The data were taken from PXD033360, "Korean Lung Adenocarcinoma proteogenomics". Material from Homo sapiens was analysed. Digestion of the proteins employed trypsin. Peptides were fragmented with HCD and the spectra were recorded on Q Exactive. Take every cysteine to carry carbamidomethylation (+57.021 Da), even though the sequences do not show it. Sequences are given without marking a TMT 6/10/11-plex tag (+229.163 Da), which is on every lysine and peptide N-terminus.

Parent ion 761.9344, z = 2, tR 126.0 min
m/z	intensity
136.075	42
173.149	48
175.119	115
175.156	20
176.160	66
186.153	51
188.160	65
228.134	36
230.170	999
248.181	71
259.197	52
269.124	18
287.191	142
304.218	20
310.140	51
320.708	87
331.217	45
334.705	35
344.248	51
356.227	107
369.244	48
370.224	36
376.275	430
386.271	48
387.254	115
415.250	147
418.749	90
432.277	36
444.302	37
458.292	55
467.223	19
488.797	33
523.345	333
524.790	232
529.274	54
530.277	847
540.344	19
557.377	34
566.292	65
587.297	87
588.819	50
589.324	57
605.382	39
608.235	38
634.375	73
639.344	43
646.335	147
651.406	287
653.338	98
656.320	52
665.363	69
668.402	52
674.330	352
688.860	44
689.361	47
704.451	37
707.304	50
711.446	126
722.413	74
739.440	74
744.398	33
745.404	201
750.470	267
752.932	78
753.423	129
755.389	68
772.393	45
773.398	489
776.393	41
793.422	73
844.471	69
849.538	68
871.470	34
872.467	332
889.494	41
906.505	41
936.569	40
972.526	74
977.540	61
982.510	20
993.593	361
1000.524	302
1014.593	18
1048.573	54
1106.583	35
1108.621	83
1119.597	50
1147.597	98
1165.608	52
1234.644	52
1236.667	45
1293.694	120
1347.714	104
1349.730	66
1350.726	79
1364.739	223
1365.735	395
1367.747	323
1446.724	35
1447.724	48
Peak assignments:
376.275	y1 +K
523.345	y2 +F
651.406	y3 +Q
750.470	y4 +V
849.538	y5 +V
936.569	y6 +S
993.593	y7 +G
1108.621	y8 +D
1236.667	y9 +Q
287.191	b1 +G
415.250	b2 +Q
530.277	b3 +D
587.297	b4 +G
674.330	b5 +S
773.398	b6 +V
872.467	b7 +V
1000.524	b8 +Q
1147.597	b9 +F
634.375	y3-NH3
656.320	b5-H2O
755.389	b6-H2O
982.510	b8-H2O
259.197	a1
387.254	a2
646.335	a5
745.404	a6
844.471	a7
972.526	a8
1119.597	a9
752.932	precursor-H2O^2+
753.423	precursor-NH3^2+
228.134	int. VQ
230.170	cleaved tag
Candidate: GQDGSVVQFK - 99%
Mass error: -0.9 ppm
Bonds covered: 9 of 9
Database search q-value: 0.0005
Precursor neutral mass: 1521.854 Da
Peptide ends: one end was not made by the enzyme